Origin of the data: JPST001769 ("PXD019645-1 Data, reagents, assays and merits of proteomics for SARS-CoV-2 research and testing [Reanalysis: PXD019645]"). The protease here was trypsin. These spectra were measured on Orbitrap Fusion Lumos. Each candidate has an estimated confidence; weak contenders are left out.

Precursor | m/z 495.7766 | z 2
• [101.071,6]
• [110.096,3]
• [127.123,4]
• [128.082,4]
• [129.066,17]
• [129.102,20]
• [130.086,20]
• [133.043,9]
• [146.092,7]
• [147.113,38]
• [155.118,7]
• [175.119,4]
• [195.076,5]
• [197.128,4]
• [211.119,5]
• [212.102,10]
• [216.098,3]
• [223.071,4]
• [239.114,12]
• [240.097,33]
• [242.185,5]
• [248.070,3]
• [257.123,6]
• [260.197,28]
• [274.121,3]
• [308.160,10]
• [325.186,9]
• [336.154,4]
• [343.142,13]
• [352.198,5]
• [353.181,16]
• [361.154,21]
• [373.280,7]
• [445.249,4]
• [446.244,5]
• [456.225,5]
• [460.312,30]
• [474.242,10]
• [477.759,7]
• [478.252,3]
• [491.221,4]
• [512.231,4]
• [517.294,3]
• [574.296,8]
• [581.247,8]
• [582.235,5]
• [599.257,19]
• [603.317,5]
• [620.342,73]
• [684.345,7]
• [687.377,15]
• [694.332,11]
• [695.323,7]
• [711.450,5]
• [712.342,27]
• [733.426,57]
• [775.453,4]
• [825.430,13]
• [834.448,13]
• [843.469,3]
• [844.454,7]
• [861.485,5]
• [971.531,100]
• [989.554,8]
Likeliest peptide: QQIC[Carbamidomethyl]SLLK selected as M+1 - 0.90
Modifications: carbamidomethylation on C4
Formula: C42H76N12O13S
Intensity explained: 60%
Bonds covered: 7 of 7
Measured neutral mass: 989.539 Da (M+1 peak)
Ion assignments: 101.071 is a1, 129.102 is y1-18, 130.086 is y1-17, 133.043 is immonium C(cam), 147.113 is y1, 239.114 is b2-18, 240.097 is b2-17, 242.185 is y2-18, 248.070 is internal C[Carbamidomethyl]S, 257.123 is b2, 260.197 is y2, 274.121 is internal IC[Carbamidomethyl], 343.142 is internal IC[Carbamidomethyl]S-18, 352.198 is b3-18, 353.181 is b3-17, 361.154 is internal IC[Carbamidomethyl]S, 373.280 is y3, 460.312 is y4, 512.231 is b4-18, 599.257 is b5-18, 603.317 is y5-17, 620.342 is y5, 712.342 is b6-18, 733.426 is y6, 825.430 is b7-18, 843.469 is y7-18, 844.454 is y7-17, 861.485 is y7